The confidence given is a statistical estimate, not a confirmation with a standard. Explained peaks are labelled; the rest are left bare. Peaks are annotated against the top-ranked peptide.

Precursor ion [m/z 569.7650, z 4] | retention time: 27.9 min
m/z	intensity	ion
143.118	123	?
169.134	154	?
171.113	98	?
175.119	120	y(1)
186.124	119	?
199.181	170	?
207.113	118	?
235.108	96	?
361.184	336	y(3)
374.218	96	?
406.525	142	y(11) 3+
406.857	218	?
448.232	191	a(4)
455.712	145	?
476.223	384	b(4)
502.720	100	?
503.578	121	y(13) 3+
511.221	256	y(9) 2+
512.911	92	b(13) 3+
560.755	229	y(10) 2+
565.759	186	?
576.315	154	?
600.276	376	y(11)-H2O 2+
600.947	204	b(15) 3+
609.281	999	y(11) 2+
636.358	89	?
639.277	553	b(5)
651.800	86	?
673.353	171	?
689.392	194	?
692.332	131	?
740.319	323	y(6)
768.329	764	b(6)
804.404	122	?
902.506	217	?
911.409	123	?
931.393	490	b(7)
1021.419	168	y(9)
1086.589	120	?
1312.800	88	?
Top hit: (pyro)-QNLHYEYKPVGSHTYDGER
Estimated confidence: very high
PTMs: cyclisation to pyroglutamate on the N-terminus; Chemical formula: C101H142N28O33; Precursor error: +0.7 ppm; Bonds covered: 11 of 18; Neutral mass: 2275.031 Da; Order not fixed by the main ion series: Q1-H4, G11-H13, T14-Y15, G17-E18

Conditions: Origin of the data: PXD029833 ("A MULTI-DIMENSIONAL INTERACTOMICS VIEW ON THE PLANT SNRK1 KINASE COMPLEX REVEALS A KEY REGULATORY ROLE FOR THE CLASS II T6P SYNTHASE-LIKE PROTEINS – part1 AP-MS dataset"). This sample is of Arabidopsis thaliana origin. Proteolysis: trypsin.